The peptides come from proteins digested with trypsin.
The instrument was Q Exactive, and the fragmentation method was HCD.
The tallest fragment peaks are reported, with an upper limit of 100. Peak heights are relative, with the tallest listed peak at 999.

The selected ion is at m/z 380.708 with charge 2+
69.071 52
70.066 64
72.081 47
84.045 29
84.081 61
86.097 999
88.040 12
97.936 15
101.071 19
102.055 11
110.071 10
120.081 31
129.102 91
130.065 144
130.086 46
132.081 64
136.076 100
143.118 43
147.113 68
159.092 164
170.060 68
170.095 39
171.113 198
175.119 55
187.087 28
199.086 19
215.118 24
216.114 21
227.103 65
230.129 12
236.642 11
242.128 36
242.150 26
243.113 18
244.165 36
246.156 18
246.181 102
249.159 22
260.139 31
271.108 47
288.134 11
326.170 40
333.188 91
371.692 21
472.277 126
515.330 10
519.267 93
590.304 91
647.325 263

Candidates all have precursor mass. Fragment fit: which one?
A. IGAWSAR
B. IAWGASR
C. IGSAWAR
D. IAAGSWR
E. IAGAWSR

The answer is A, IGAWSAR. Compare the matched b and y ions: 9 for A, 3 for B, 5 for C, 2 for D and 5 for E.

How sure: 99%
Annotated peaks: 86.097: imm L/I | 647.325: y6 | 171.113: b2 | 159.092: imm W | 519.267: y4 | 333.188: y3 | 590.304: y5 | 175.119: y1 | 143.118: a2 | 260.139: y4++ | 242.150: b3 | 246.156: y2